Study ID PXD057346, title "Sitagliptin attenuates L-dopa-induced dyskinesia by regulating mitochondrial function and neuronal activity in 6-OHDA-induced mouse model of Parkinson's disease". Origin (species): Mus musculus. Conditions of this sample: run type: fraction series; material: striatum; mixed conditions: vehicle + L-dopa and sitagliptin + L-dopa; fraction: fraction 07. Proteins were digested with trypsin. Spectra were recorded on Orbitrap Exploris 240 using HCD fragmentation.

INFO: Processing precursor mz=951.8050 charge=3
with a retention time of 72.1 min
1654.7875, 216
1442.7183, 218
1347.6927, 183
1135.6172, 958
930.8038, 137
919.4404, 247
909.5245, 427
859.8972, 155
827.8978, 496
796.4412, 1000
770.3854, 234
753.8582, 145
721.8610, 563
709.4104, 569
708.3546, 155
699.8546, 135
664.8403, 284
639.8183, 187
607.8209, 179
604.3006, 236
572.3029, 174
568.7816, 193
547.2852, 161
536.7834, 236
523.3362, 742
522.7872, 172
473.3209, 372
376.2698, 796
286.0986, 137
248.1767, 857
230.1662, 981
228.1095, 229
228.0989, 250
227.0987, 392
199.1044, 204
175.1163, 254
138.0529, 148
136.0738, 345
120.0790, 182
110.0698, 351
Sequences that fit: {"[+229.1629]-GRTATM[+15.9949]LC[+57.0215]AAGGNPDPEISWFK[+229.1629]": "90%"}
Calculated mass: 2852.4355 Da | Mass error: -14.8 ppm | Intensity explained: 56% | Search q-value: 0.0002 | Protein's organism: Mus musculus | Precursor neutral mass: 2852.393 Da
Interpreted peaks:
* 120.0790 = imm. F
* 199.1044 = internal PE-CO
* 227.0987 = internal PE
* 230.1662 = intact tag
* 376.2698 = y1
* 523.3362 = y2
* 568.7816 = b8 2+
* 604.3006 = b9 2+
* 639.8183 = b10 2+
* 709.4104 = y3
* 753.8582 = b13 2+
* 796.4412 = y4
* 859.8972 = b15 2+
* 909.5245 = y5
* 1135.6172 = y7
* 1347.6927 = y9
* 1442.7183 = b13-CH4SO
* 1654.7875 = b15-CH4SO